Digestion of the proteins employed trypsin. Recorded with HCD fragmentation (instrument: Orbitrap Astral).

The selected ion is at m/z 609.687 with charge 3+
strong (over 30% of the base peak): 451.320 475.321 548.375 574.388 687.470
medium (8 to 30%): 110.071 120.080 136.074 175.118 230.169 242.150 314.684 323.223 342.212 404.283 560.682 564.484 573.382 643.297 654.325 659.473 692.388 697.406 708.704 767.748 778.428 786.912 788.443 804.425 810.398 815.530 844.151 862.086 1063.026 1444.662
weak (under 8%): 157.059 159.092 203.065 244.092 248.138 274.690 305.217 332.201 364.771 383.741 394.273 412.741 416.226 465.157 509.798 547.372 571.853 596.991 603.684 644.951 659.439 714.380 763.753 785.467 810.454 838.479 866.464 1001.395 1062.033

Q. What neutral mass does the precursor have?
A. First m/z − 1.00728, then × 3: 1826.039 Da.

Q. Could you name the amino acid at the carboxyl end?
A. Lysine [K].

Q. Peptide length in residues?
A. 11 residues long.

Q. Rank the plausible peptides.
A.
* (tmtpro)-VAVIQFSDDPK(tmtpro), 0.99

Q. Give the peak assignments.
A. 574.39 (b3+), 548.38 (y2+), 475.32 (b2+), 451.32 (y1+), 687.47 (b4+), 815.53 (b5+), 120.08 (Imm-F), 404.28 (b1+), 242.15 (int(IQ)), 778.43 (y4+), 659.47 (a4+), 203.07 (int(SD)), 332.20 (y3++), 603.68 (p-H2O+++), 274.69 (y2++)